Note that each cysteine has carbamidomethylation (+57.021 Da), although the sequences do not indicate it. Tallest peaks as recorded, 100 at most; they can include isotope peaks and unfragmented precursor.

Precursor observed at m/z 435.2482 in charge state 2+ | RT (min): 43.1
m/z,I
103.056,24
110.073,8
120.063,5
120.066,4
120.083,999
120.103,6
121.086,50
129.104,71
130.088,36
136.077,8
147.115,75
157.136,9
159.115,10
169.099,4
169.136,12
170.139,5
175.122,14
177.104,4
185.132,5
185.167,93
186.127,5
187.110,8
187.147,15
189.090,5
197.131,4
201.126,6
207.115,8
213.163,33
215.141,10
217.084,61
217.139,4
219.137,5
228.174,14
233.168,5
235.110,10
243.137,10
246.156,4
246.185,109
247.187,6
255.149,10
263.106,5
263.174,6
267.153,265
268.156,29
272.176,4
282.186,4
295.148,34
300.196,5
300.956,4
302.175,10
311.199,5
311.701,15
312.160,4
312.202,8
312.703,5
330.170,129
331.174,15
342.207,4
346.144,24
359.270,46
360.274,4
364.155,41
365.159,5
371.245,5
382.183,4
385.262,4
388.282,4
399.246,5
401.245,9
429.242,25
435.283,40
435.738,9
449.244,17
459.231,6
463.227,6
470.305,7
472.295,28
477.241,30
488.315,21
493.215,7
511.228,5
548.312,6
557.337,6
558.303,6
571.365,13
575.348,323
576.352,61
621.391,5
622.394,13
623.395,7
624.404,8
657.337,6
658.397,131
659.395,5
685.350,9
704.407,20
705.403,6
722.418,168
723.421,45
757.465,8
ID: FFSEIVK [0.99]
Mods: none | Molecular formula: C43H64N8O11 | Precursor mass error: +14.2 ppm | Bond coverage: 6 of 6
Peaks accounted for: {"120.08": "imm. F", "121.09": "imm. F iso1", "129.10": "y1-H2O", "130.09": "y1-NH3", "147.12": "y1", "189.09": "internal-SE-CO", "207.12": "internal-FS-CO", "215.14": "internal-EI-CO", "217.08": "internal-SE", "228.17": "y2-H2O", "235.11": "internal-FS", "243.14": "internal-EI", "246.19": "y2", "247.19": "y2 iso1", "267.15": "a2", "268.16": "a2 iso1", "295.15": "b2", "312.16": "internal-SEI-H2O", "330.17": "internal-SEI", "331.17": "internal-SEI iso1", "342.21": "internal-EIV", "346.14": "internal-FSE-H2O", "359.27": "y3", "360.27": "y3 iso1", "364.16": "internal-FSE", "365.16": "internal-FSE iso1", "382.18": "b3", "429.24": "internal-SEIV", "470.31": "y4-H2O", "477.24": "internal-FSEI", "488.32": "y4", "493.22": "b4-H2O", "511.23": "b4", "557.34": "y5-H2O", "575.35": "y5", "576.35": "y5 iso1", "704.41": "y6-H2O", "722.42": "y6", "723.42": "y6 iso1"}
Probably co-isolated: LVSVSLPR, 2+, precursor 435.78. Ions: y1 175.12, b2 213.16, y2 272.18, b3 300.20, y3 385.26, y4 472.30, y5 571.37, y6 658.40, y7 757.47

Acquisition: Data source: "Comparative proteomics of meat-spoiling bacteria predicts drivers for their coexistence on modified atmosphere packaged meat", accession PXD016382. Proteins were digested with trypsin. Instrument = Q Exactive HF-X; fragmentation = HCD.